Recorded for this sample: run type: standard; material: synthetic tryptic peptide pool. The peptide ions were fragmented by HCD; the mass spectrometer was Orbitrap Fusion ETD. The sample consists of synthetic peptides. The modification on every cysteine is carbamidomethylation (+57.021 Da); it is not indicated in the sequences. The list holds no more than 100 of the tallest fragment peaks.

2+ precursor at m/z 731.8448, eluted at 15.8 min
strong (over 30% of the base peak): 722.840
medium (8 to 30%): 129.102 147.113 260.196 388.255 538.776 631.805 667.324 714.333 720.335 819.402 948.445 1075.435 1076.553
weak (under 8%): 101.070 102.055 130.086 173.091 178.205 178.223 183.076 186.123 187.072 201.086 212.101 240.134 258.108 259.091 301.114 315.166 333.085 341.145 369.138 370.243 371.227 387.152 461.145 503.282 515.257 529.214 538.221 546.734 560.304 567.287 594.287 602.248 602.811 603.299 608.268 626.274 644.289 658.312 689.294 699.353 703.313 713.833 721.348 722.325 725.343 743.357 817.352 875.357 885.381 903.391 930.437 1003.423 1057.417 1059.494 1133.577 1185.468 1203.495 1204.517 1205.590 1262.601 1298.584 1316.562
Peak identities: 101.070 = Q immonium, 102.055 = a1, 129.102 = y1-18, 130.086 = y1-17, 147.113 = y1, 173.091 = a2, 183.076 = b2-18, 187.072 = int GE, 201.086 = b2, 258.108 = b3, 260.196 = y2, 301.114 = int GDQ, 315.166 = int GEK, 333.085 = int CGD, 369.138 = b4-18, 370.243 = y3-18, 371.227 = y3-17, 387.152 = b4, 388.255 = y3, 461.145 = int CGDQ, 503.282 = y4, 529.214 = b10-18^2, 538.221 = b10^2, 538.776 = y9^2, 560.304 = y5, 594.287 = y10-18^2, 602.248 = b11^2, 603.299 = y10^2, 626.274 = b6-18, 631.805 = y11^2, 644.289 = b6, 658.312 = y12-18^2, 667.324 = y12^2, 703.313 = y6-17, 720.335 = y6, 721.348 = y6+i, 722.840 = parent-18^2, 725.343 = b7-18, 743.357 = b7, 819.402 = y7, 885.381 = b8-18, 903.391 = b8, 930.437 = y8-18, 948.445 = y8, 1057.417 = b10-18, 1075.435 = b10, 1203.495 = b11, 1204.517 = b11+i, 1205.590 = y10, 1262.601 = y11
First choice: EAGEKEVCGDQIK, confident, 99%
Modifications: only the fixed ones
Theoretical neutral mass: 1461.6770 Da
Intensity explained: 84%
Backbone bonds with an ion: 12 of 12
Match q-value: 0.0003
Peptide ends: one end was not made by the enzyme